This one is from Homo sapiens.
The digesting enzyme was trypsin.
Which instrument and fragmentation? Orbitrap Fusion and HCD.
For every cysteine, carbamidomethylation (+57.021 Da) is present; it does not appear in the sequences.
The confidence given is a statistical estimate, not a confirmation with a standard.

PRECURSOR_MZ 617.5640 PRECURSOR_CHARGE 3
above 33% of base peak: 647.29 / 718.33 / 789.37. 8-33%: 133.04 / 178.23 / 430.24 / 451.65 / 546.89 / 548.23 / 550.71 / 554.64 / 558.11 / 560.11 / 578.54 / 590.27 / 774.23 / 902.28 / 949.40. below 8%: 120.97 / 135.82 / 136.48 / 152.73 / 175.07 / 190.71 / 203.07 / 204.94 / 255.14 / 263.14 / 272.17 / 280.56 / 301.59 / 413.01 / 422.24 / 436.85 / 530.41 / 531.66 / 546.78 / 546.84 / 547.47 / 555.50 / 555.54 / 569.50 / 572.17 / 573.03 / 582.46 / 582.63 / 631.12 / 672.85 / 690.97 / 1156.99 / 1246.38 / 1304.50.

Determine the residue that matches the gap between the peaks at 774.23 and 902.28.
The gap equals 128.05 and corresponds to glutamine (Q), which has a residue mass of 128.06.

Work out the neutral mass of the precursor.
By the relation M = (m/z − 1.00728) × 3, M is 1849.670 Da.

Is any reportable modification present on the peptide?
No modification to report.

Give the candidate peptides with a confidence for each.
SDCCHNQCAAGCTGPR
Reliability: 0.99

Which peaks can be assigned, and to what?
immonium C(cam) (133.04) | a2 (175.07) | b2 (203.07) | y2-NH3 (255.14) | y2 (272.17) | y4 (430.24) | b7++ (451.65) | b8++ (531.66) | internal CCHN (572.17) | y5 (590.27) | y6 (647.29) | y7 (718.33) | b6 (774.23) | y8 (789.37) | b7 (902.28) | y9 (949.40)

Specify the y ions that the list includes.
y2, y4, y5, y6, y7, y8 and y9.

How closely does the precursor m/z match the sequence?
From the calculated m/z, 617.5644, an error of -0.6 ppm follows.